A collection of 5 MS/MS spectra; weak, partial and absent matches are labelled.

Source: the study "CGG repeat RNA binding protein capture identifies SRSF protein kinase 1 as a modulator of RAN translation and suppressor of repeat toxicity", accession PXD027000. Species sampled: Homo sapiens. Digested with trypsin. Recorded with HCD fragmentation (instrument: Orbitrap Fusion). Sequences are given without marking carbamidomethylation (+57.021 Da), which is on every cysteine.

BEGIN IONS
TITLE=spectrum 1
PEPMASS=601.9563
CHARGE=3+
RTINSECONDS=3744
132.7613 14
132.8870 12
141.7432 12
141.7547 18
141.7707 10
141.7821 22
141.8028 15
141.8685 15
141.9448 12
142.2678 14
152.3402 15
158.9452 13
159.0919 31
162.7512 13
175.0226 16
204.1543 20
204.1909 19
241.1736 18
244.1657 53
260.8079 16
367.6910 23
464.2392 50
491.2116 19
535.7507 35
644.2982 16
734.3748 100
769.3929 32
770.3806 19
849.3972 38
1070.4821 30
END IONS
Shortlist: {"RPKEEEWDPEYTPK": "fairly confident, 90%"}
Calculated mass: 1802.8475 Da
Intensity explained: 50%
Source protein: Bcl-2-associated transcription factor 1 (BCLAF1, Q9NYF8)
Fragment ions: {"imm(W)": 159.09, "y2": 244.17, "y6^2": 367.69, "internal PEYT": 491.21, "b8^2": 535.75, "y6": 734.37, "b6": 769.39, "y7": 849.40, "b8": 1070.48}

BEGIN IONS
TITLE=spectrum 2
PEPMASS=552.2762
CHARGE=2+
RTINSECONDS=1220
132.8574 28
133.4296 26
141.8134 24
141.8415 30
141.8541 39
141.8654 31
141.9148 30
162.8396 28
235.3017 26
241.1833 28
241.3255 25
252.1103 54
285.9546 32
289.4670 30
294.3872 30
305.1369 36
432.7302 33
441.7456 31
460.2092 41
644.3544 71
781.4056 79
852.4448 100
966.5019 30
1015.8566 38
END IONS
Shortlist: {"HNAHGAGNGLR": "fairly confident, 90%"}
Calculated mass: 1102.5380 Da
Intensity explained: 45%
Source protein: Protein phosphatase 1B (PPM1B, O75688)
Fragment ions: {"b2": 252.11, "b3-H2O": 305.14, "b4": 460.21, "y7": 644.35, "y8": 781.41, "y9": 852.44, "y10": 966.50}

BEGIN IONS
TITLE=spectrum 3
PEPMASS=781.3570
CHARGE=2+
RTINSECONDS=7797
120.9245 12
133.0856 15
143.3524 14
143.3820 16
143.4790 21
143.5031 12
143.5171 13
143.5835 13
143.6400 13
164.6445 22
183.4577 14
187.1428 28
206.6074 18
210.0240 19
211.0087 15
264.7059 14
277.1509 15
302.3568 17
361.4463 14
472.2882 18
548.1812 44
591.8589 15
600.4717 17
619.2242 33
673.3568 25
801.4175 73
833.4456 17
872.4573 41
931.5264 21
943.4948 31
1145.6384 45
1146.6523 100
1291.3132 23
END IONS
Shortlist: {"(ac)-MMADGAAAGAGGSPSLR": "fairly confident, 90%"}
Calculated mass: 1560.7025 Da
Intensity explained: 33%
Source protein: MAP7 domain-containing protein 3 (MAP7D3, Q8IWC1)
Fragment ions: {"y4": 472.29, "b5": 548.18, "b6": 619.22, "y7": 673.36, "y9": 801.42, "y10": 872.46, "y11": 943.49}

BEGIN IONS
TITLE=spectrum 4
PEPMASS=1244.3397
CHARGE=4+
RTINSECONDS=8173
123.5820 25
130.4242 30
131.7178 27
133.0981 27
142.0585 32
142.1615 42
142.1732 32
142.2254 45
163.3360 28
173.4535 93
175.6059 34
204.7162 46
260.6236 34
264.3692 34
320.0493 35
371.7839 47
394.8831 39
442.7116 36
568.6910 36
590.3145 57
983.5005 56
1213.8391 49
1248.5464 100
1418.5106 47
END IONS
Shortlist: no confident match

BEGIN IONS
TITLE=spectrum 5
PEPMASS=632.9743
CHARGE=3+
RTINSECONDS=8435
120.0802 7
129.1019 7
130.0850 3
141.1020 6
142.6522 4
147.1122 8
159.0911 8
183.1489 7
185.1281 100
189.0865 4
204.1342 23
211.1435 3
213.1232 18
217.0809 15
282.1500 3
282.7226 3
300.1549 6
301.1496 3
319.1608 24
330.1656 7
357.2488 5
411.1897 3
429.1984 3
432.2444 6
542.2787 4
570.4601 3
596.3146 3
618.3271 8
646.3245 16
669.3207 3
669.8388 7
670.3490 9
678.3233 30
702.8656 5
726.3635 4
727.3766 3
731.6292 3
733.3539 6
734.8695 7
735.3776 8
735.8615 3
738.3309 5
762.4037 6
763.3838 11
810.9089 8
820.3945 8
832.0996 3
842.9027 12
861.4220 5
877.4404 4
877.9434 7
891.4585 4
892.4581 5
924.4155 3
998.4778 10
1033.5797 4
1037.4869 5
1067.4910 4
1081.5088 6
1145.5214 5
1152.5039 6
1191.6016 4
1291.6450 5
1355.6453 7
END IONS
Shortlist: unidentified